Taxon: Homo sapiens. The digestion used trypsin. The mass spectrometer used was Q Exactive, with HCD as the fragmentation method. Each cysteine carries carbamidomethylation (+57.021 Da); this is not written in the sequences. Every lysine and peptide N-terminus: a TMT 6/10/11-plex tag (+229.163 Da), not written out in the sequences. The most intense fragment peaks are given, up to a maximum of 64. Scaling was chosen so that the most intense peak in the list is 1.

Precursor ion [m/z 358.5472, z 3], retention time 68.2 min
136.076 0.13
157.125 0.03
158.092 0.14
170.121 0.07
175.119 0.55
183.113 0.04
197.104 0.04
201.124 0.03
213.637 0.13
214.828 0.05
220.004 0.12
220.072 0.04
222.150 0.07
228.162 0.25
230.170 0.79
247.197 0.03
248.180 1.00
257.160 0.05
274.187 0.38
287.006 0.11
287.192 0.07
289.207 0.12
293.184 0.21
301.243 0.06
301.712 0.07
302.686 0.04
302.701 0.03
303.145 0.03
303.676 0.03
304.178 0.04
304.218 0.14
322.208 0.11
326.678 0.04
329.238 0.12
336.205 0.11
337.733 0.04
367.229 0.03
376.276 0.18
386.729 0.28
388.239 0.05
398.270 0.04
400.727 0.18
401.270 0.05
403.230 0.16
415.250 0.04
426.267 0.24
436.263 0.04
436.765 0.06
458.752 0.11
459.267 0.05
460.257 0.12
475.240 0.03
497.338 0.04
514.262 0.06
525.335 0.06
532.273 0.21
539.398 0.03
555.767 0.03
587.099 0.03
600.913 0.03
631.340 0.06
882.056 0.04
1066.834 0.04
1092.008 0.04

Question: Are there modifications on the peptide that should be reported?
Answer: No modification to report.

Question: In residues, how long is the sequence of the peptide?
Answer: It has 7 residues.

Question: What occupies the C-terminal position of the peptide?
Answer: Arginine (R).

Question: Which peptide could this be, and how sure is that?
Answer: GRVEEVR [almost certain]

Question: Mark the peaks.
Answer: 230.170 tag ion; 175.119 y1; 274.187 y2; 426.267 b2-NH3; 532.273 y4; 400.727 b5²⁺; 403.230 y3; 158.092 y1-NH3; 213.637 b2-NH3²⁺; 336.205 b4²⁺; 287.192 b1; 222.150 b2²⁺; 514.262 y4-H2O; 631.340 y5; 525.335 b3-NH3; 257.160 y2-NH3

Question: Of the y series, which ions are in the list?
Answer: y1, y2, y3, y4 and y5.

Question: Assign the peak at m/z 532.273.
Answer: The peak at m/z 532.273 belongs to y4, i.e. the last 4 residues (EEVR), charge 1+.